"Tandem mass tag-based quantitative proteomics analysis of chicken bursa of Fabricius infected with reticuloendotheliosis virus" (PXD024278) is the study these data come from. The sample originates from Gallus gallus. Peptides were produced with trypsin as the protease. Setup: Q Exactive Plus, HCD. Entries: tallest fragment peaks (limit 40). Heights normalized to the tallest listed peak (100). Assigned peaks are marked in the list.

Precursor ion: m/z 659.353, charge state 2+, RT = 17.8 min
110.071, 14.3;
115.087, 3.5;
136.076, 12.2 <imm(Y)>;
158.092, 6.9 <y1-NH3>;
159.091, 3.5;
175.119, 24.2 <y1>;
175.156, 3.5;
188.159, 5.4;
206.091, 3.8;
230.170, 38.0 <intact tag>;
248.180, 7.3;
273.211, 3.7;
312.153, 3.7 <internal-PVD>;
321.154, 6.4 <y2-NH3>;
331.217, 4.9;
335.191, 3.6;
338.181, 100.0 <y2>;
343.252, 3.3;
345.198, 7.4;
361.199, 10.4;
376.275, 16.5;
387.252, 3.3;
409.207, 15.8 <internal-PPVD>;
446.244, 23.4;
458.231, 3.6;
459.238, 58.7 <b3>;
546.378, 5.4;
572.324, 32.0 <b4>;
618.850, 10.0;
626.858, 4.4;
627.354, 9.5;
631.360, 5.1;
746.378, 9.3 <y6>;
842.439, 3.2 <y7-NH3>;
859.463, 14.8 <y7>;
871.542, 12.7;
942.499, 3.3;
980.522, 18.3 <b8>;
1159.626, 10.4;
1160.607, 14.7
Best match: (tmt)-GGDIPPVDYR (prob. 90%)
Mods: a TMT 6/10/11-plex tag on the N-terminus | Molecular formula: C56[13C]4H93N14[15N]O18 | Calculated monoisotopic mass: 1316.6928 Da | Explained intensity: 64% | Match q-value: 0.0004 | Order not fixed by the main ion series: G1-D3, P5-D8